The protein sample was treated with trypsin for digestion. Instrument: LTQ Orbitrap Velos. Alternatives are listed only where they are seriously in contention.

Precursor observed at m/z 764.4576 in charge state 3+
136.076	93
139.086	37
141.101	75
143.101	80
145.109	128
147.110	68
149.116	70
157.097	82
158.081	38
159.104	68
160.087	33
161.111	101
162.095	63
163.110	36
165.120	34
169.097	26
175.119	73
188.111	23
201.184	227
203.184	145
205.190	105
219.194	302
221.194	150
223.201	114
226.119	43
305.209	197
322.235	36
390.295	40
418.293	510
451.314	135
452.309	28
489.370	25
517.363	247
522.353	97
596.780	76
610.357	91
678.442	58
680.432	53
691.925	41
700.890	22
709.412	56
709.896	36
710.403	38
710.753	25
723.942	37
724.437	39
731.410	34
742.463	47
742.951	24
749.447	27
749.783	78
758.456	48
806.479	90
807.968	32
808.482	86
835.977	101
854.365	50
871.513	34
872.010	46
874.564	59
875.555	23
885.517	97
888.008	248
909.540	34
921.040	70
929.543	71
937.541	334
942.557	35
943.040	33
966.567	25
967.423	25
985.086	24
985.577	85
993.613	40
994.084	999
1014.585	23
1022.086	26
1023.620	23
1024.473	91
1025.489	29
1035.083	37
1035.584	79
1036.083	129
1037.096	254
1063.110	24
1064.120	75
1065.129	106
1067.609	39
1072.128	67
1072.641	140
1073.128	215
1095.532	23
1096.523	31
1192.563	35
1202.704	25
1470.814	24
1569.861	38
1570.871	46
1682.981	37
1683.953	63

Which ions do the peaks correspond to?
y1 +K[+304.2054]: 451.31
y2 +A: 522.35
y4 +GV: 678.44
y6 +PV: 874.56
y11²⁺: 691.93
y12²⁺ +T: 742.46
y13²⁺ +Q: 806.48
y14²⁺ +Y: 888.01
y15²⁺ +V: 937.54
b1 +[+304.2054]-L: 418.29
b2 +V: 517.36
b3 +Y: 680.43
b4 +Q: 808.48
b5 +T: 909.54
b6 +G: 966.57
b8²⁺ +PR: 610.36
b10²⁺ +PT: 709.41
b13²⁺ +PVG: 835.98
b14²⁺ +V: 885.52
b15²⁺ +A: 921.04
b8-NH3: 1202.70
b10-NH3²⁺: 700.89
a1: 390.30
a2: 489.37
p-H2O³⁺: 758.46
imm(Y): 136.08

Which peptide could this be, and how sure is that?
1. [+304.2054]-LVYQTGPRPTPVGVAK[+304.2054]: 0.99

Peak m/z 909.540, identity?
The peak at m/z 909.540 comes from b5, that is, the first 5 residues (LVYQT), charge 1+.

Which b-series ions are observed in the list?
b1, b2, b3, b4, b5, b6, b8, b10, b13, b14 and b15.

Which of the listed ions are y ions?
y1, y2, y4, y6, y11, y12, y13, y14 and y15.

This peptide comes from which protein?
Transmembrane protein (PTTT1_LOCUS23403, A0A8J9X425), residues 304 to 319.